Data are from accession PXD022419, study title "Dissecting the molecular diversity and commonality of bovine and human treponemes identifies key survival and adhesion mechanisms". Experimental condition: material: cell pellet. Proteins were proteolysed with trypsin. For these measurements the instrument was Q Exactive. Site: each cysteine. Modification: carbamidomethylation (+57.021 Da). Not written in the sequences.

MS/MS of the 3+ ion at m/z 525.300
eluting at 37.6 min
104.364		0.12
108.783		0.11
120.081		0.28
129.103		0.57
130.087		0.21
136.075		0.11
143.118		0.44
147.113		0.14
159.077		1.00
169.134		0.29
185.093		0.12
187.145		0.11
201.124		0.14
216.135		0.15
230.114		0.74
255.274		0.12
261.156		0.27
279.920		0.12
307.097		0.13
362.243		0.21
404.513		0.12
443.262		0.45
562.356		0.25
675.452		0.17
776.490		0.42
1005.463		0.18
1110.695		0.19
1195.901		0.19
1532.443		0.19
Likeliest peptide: TGAVEGSPVTLSLSKK 0.90
Mods: none; Formula: C68H120N18O24; Matched intensity: 52%
Peak annotations: 129.103 [y(1)-H2O], 130.087 [y(1)-NH3], 147.113 [y(1)], 159.077 [b(2)], 185.093 [int SP], 201.124 [int VT], 216.135 [int SK], 230.114 [b(3)], 362.243 [y(3)], 562.356 [y(5)], 776.490 [y(7)]